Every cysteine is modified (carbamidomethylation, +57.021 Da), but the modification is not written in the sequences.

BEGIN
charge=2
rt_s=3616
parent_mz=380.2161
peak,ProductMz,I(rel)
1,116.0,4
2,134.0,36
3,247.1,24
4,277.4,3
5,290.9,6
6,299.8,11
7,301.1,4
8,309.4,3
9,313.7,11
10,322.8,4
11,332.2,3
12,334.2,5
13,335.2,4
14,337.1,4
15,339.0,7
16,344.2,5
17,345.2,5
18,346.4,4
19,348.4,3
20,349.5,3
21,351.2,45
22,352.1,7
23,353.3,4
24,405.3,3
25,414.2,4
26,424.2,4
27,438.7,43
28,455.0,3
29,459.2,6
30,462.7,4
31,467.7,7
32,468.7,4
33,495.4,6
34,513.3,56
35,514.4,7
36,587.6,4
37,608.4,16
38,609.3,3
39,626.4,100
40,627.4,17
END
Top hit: DGKLVID (prob. 99%)
Monoisotopic mass: 758.4174 Da | Mass error: +0.3 ppm | Explained intensity: 59% | Bonds covered: 4 of 6 | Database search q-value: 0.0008 | Source protein: Glyceraldehyde-3-phosphate dehydrogenase 1 (tdh1, P78958) | Species: Schizosaccharomyces pombe | Measured neutral mass: 758.418 Da | Termini: one end was not made by the enzyme | Residues whose order the peaks leave open: D1-K3
Peaks accounted for: y1-18 at 116.0 | y1 at 134.0 | y2 at 247.1 | b3 at 301.1 | b6^2+ or y6-18^2+ at 313.7 | b4 at 414.2 | y4 at 459.2 | b5-18 at 495.4 | b5 at 513.3 | b5 M+1 at 514.4 | b6-18 at 608.4 | b6 at 626.4 | b6 M+1 at 627.4

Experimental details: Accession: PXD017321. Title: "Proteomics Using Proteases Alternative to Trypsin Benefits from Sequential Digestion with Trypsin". The analysed material came from Schizosaccharomyces pombe OY26. The sample: strain: oy26; material: whole cell lysate; extract: in-gel digest with AspN. Digestion: Asp-N. MS instrument: LTQ Orbitrap Elite | fragmentation: CID. Fragment tolerance: 0.5 m/z.